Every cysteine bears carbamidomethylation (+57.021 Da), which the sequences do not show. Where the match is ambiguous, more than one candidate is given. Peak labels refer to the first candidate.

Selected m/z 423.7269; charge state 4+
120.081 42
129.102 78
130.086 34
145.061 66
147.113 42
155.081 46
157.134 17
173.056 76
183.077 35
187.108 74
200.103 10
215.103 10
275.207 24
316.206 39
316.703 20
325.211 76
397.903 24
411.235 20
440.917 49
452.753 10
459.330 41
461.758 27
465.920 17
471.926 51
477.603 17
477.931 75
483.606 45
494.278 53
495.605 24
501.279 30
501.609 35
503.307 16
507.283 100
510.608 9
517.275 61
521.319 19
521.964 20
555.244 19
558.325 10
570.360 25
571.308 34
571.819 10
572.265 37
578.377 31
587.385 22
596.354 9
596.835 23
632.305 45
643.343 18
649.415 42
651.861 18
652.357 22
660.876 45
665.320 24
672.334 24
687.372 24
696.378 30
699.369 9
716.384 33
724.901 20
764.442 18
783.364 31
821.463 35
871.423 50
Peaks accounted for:
120.081,immonium F
129.102,y1-H2O
130.086,y1-NH3
145.061,a1
147.113,y1
173.056,b1
200.103,int. AQ
275.207,y2
325.211,y5²⁺
397.903,y10³⁺
411.235,y7²⁺
440.917,y11³⁺
452.753,y8-H2O²⁺
461.758,y8²⁺
483.606,y12³⁺
503.307,int. AFRK
507.283,y13³⁺
578.377,y4
596.354,y10²⁺
649.415,y5
651.861,y11-H2O²⁺
652.357,y11-NH3²⁺
660.876,y11²⁺
716.384,y12-NH3²⁺
724.901,y12²⁺
764.442,y6
821.463,y7
871.423,b7
Best hit: [+43.0058]-EAQERLTGDAFRKK
Probability: 0.99
Molecular formula: C71H118N24O24
Precursor error: +2.0 ppm
Matched intensity: 50%
Cleavages seen: 11 of 13
Organism: Homo sapiens
Order not shown by the fragments: R5-L6, F11-R12

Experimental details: Sample organism: Homo sapiens. The digest was prepared with trypsin. Precursors were fragmented using HCD.